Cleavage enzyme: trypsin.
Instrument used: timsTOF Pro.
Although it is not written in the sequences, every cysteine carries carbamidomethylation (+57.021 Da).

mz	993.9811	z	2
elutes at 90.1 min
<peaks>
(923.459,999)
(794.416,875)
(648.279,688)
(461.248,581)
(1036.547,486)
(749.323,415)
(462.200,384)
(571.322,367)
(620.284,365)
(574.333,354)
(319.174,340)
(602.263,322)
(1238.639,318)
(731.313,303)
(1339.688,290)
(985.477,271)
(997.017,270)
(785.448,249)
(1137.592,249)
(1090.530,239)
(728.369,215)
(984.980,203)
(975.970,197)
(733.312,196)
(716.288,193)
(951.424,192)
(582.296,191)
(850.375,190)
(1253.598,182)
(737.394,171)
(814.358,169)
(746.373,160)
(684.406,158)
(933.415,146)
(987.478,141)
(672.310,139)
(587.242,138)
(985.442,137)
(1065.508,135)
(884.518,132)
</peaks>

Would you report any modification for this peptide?
The answer is no.

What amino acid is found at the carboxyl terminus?
The residue is arginine (R).

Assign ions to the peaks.
923.459  y(9)
794.416  y(8)
648.279  b(6)
461.248  y(5)
1036.547  y(10)
749.323  b(7)
462.200  b(5)
620.284  a(6)
574.333  y(6)
319.174  y(3)
1238.639  y(12)
731.313  b(7)-H2O
1339.688  y(13)
985.477  p-NH3 2+
1137.592  y(11)
984.980  p-H2O 2+
951.424  b(9)
850.375  b(8)
737.394  y(7)
933.415  b(9)-H2O

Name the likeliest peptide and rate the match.
FAGADWTTTIEGYIAASGR 99%

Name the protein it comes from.
Bifunctional glutamate/proline--tRNA ligase (EDS130_LOCUS3744, A0A813RCV0, Adineta ricciae), residues 963 to 981 (shared; other genes: 16).

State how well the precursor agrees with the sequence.
That is an error of -0.3 ppm, since the calculated m/z is 993.9814.